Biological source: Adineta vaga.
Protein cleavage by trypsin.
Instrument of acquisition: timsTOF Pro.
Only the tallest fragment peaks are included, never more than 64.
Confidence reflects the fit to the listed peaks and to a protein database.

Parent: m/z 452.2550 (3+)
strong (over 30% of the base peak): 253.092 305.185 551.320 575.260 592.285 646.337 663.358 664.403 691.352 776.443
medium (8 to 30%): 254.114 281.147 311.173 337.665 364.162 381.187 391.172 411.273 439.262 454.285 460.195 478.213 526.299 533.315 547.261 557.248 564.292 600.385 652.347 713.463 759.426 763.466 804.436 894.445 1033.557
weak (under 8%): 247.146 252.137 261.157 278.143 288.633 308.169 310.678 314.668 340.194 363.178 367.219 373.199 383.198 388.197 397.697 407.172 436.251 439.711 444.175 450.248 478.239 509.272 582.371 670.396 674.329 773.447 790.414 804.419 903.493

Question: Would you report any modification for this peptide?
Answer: No modification to report.

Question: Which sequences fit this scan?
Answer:
1. HDKPNVIVFGTK (very high)

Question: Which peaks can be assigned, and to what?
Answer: y3 = 305.185; y5 = 551.320; y6 = 664.403; y7 = 763.466; y8++ = 439.262; b2 = 253.092; b3 = 381.187; b4 = 478.239; b5 = 592.285; b6 = 691.352; b7 = 804.436; b8 = 903.493; y5-H2O = 533.315; b3-H2O = 363.178; b3-NH3 = 364.162; b5-NH3 = 575.260; b6-NH3 = 674.329; b6-NH3++ = 337.665; b9-NH3 = 1033.557; a4 = 450.248; a5 = 564.292; a6 = 663.358; a7 = 776.443; int VF = 247.146; int PNV = 311.173; int PNVIVF = 670.396

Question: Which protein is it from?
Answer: Uncharacterized protein (EDS130_LOCUS31381, A0A815F7B8, Adineta ricciae), residues 151 to 162; it is shared, with other genes numbering 1.

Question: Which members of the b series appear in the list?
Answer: b2, b3, b4, b5, b6, b7 and b8.

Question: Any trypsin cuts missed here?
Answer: None were missed.